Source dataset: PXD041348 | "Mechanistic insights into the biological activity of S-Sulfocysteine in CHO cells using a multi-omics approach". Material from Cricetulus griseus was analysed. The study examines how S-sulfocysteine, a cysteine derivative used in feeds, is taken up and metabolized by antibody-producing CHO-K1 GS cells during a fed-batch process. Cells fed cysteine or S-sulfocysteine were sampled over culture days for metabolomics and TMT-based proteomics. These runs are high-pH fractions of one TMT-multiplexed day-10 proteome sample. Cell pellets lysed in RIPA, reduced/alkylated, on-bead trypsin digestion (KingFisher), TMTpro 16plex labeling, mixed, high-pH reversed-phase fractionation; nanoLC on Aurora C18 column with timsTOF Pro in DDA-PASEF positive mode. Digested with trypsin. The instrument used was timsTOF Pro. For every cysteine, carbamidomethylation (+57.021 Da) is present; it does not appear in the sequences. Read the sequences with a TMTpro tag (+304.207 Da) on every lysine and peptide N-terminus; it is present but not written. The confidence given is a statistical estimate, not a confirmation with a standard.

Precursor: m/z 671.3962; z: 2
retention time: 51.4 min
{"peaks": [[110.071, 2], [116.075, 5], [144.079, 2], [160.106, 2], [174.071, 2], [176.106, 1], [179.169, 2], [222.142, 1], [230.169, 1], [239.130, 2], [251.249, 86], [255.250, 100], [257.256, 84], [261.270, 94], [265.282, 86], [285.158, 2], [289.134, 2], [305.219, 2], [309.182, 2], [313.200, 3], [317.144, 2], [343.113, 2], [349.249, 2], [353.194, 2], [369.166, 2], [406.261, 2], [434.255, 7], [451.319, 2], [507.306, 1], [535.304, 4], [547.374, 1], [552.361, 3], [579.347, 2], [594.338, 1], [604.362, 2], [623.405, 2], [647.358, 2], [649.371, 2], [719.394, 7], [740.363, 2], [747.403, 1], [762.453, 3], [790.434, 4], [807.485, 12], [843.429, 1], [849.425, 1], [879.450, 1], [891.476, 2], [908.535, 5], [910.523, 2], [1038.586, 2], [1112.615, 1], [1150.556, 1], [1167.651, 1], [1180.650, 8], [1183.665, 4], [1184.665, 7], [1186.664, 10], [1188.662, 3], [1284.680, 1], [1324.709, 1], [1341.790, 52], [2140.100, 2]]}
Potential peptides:
1. ETPSATK, probability 0.90
Modified residues: only the fixed ones | Elemental formula: C46[13C]14H102N10[15N]4O19 | Monoisotopic mass: 1340.7797 Da | Explained intensity: 16% | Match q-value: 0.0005 | Precursor neutral mass: 1340.778 Da | Order taken from the database: P3-S4
Explained peaks: 406.261 [a(1)]; 434.255 [b(1)]; 451.319 [y(1)]; 507.306 [a(2)]; 535.304 [b(2)]; 552.361 [y(2)]; 604.362 [a(3)]; 623.405 [y(3)]; 719.394 [b(4)]; 790.434 [b(5)]; 807.485 [y(5)]; 891.476 [b(6)]; 908.535 [y(6)]; 1341.790 [precursor]